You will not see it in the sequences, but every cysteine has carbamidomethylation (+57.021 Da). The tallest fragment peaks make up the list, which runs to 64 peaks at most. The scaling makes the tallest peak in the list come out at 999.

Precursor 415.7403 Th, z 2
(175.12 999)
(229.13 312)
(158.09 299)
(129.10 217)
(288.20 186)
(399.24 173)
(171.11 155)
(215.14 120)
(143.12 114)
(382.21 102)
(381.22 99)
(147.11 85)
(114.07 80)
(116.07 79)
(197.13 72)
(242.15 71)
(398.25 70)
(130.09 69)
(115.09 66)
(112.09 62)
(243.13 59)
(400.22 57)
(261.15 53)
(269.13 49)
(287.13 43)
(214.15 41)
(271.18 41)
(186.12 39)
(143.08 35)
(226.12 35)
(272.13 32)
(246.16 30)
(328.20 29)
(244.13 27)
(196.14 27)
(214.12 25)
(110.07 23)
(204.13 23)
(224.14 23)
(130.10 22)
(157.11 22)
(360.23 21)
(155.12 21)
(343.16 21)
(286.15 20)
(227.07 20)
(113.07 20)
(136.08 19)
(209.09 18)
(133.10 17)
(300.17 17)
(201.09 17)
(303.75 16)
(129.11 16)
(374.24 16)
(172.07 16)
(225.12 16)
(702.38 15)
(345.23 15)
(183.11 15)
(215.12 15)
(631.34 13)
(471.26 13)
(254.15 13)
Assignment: KAAAEVNK
Estimated confidence: fairly high
Other candidates: none
PTMs: none
Formula: C35H63N11O12
Monoisotopic mass: 829.4658 Da
Precursor mass error: +0.3 ppm
Share of listed intensity explained: 13%
From protein: fumarate hydratase (Fum1, Q8SXM1)
Protein positions: 85-92
Neutral mass: 829.466 Da
Order taken from the database: A4-E5
Fragment ions:
y(1)-H2O 129.10
y(1)-NH3 130.09
y(1) 147.11
b(2)-NH3 183.11
y(2)-NH3 244.13
b(3)-NH3 254.15
y(2) 261.15
b(3) 271.18
y(3) 360.23
b(5) 471.26
y(6) 631.34
y(7) 702.38

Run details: The biological material was derived from Drosophila melanogaster. Sample conditions: extract: affinity pull-down. Proteins were cut into peptides with trypsin. Acquired on Q Exactive with HCD.